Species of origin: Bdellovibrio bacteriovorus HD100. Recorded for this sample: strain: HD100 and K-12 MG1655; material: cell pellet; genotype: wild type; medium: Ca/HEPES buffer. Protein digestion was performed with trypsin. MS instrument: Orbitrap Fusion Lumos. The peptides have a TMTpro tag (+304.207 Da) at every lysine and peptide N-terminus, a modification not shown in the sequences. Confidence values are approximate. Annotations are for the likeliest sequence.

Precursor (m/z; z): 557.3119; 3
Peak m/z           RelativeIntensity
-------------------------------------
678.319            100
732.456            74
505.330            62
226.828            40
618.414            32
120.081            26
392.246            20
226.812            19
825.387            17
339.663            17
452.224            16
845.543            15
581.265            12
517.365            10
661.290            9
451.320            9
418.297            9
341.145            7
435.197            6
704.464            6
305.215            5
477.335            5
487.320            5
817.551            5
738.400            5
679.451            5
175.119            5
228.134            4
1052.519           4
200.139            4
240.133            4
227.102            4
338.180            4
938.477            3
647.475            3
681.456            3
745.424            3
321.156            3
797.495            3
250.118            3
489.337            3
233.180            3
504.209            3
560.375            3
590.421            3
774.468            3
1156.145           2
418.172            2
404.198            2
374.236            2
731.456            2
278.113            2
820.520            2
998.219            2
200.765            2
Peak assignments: imm F at 120.08, y1 at 175.12, int IN-CO at 200.14, int PE at 227.10, int IN at 228.13, int NY-CO at 250.12, int NY at 278.11, cleaved tag at 305.22, y2-NH3 at 321.16, y2 at 338.18, y5²⁺ at 339.66, int PEN at 341.15, b1 at 392.25, y3-NH3 at 435.20, y3 at 452.22, a2 at 477.34, b2-H2O at 487.32, int PENY at 504.21, b2 at 505.33, y4 at 581.27, a3 at 590.42, b3 at 618.41, y5-NH3 at 661.29, y5 at 678.32, a4 at 704.46, b4 at 732.46, a5 at 817.55, y6 at 825.39, b5 at 845.54, y7 at 938.48, y8 at 1052.52
Likeliest peptide: SIINLFPENYR 99%
Mods: only the fixed ones | Elemental formula: C71[13C]7H121N17[15N]2O21 | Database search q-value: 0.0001 | Protein: Putative dehydrogenase (Bd3160, Q6MIJ6) | Position in protein: 252-262 | Protein's organism: Bdellovibrio bacteriovorus | Measured neutral mass: 1668.914 Da | Order not shown by the fragments: none